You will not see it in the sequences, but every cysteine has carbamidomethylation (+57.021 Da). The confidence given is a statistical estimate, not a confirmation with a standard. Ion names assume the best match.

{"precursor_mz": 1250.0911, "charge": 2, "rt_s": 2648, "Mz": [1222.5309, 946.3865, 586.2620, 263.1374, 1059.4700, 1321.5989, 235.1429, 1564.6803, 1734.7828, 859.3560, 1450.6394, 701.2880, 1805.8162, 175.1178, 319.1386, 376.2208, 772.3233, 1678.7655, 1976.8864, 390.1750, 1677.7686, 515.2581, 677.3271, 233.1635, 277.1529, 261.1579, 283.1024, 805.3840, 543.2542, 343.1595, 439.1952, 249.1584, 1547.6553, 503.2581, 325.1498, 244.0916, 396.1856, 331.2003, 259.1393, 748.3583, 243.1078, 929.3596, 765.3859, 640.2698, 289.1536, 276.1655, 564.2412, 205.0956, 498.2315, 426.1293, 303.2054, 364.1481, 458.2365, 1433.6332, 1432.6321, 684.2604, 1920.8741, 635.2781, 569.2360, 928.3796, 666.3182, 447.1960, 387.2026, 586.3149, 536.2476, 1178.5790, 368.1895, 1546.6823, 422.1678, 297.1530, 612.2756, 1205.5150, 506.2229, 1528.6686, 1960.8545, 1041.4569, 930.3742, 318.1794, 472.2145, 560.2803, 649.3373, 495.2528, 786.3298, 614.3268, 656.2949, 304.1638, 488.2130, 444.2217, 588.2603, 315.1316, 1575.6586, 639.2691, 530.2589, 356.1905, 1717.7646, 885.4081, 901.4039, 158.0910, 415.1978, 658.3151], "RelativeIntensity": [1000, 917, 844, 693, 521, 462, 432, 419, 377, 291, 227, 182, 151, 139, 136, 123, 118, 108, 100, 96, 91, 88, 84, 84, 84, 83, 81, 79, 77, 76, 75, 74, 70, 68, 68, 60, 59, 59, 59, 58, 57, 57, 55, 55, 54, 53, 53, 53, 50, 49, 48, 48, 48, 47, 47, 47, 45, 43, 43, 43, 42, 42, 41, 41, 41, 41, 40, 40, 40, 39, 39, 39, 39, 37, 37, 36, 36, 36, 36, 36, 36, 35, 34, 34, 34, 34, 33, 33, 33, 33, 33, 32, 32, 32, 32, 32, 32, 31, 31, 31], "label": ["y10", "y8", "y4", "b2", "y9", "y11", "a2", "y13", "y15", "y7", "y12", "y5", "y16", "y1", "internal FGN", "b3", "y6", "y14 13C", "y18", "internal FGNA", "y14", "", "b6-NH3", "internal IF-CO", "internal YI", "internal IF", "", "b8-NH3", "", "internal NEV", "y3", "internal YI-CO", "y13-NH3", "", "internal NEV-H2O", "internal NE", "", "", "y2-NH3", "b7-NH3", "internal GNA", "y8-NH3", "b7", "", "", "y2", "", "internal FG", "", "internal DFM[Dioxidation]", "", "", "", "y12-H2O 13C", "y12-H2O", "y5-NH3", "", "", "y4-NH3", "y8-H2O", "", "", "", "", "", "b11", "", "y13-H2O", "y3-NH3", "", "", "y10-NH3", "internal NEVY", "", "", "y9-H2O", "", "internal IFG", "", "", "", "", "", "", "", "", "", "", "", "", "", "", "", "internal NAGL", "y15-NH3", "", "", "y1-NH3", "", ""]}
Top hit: VYIFGNAGLNEVYISSADFM[Dioxidation]TR (0.90)
Elemental formula: C112H167N27O36S; Bond coverage: 19 of 21; Protein: Polyphosphate kinase (ppk, A5FB84); Location: 591-612; Organism: Flavobacterium johnsoniae

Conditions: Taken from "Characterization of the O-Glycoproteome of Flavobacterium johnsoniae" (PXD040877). Source species: Flavobacterium johnsoniae UW101. Conditions of this sample: strain: UW101; material: soluble fraction; extract: SDS-PAGE gel bands, trypsin digest. Proteins were cut into peptides with trypsin. Analysis was carried out on Orbitrap Fusion Lumos.